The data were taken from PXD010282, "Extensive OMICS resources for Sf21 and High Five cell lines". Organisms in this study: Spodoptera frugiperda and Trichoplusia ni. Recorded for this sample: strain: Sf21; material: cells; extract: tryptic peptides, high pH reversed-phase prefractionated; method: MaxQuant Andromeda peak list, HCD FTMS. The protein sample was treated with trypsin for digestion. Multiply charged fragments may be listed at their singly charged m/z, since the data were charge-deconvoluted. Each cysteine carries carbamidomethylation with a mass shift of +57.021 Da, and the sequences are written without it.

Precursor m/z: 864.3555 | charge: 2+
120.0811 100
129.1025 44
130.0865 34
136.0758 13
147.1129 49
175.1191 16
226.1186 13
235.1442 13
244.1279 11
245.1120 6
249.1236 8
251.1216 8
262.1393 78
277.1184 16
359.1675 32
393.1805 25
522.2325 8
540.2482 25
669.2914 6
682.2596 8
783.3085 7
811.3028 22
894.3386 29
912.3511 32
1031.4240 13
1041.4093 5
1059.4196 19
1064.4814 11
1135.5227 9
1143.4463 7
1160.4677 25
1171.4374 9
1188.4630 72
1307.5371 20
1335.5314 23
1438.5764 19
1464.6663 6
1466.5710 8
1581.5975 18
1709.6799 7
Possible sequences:
1. RSDYCETFEFMDK 0.99
Theoretical neutral mass: 1726.6967 Da; Matched intensity: 90%; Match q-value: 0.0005; Observed mass: 1726.696 Da
Ion assignments: 147.1129 y1; 262.1393 y2; 393.1805 y3; 540.2482 y4; 669.2914 y5; 359.1675 b3; 522.2325 b4; 682.2596 b5; 811.3028 b6; 912.3511 b7; 1059.4196 b8; 1188.4630 b9; 1335.5314 b10; 1466.5710 b11; 1581.5975 b12; 129.1025 y1-H2O; 130.0865 y1-NH3; 244.1279 y2-H2O; 245.1120 y2-NH3; 894.3386 b7-H2O; 1041.4093 b8-H2O; 1171.4374 b9-NH3; 783.3085 a6; 1031.4240 a8; 1160.4677 a9; 1307.5371 a10; 1438.5764 a11; 249.1236 int. TF; 277.1184 int. FE; 120.0811 Imm-F; 136.0758 Imm-Y